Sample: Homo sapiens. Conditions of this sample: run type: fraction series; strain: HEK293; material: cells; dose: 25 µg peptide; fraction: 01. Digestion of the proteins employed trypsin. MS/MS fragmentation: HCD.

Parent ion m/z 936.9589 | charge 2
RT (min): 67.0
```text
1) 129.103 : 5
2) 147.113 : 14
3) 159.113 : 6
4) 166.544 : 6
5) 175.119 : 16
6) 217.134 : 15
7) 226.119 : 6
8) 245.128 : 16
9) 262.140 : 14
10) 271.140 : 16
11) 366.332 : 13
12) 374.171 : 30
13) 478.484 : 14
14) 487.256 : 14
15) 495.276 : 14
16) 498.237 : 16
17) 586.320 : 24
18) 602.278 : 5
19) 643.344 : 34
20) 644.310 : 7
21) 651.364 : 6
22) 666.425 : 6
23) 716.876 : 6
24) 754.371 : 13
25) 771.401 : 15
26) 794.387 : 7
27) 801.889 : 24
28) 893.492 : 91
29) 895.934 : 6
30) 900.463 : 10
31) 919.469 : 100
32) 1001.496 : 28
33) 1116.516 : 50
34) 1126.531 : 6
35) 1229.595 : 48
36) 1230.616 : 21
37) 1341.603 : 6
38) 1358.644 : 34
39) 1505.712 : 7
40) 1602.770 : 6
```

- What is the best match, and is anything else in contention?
  VGNPFELDTQ[+0.9840]QGPQVDK
Probability: 98%

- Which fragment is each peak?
  y10: 1116.516
y11: 1229.595
y6: 643.344
y12: 1358.644
PFE internal: 374.171
y9: 1001.496
y5: 586.320
y14 2+: 801.889
b5-NH3: 498.237
PF internal: 245.128
b3: 271.140
PF-CO internal: 217.134
y7: 771.401
y1: 147.113
y2: 262.140
PFEL internal: 487.256
y7-NH3: 754.371
b6: 644.310
y13: 1505.712
y14: 1602.770
PQ internal: 226.119
a2: 129.103

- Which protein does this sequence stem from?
  Aldehyde dehydrogenase X, mitochondrial (ALDH1B1, P30837), residues 348 to 364.

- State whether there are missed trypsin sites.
  No missed sites.

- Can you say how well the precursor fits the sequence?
  The theoretical value, m/z 936.9523, yields a relative error of +7.0 ppm.

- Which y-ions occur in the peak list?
  y1, y2, y5, y6, y7, y9, y10, y11, y12, y13 and y14.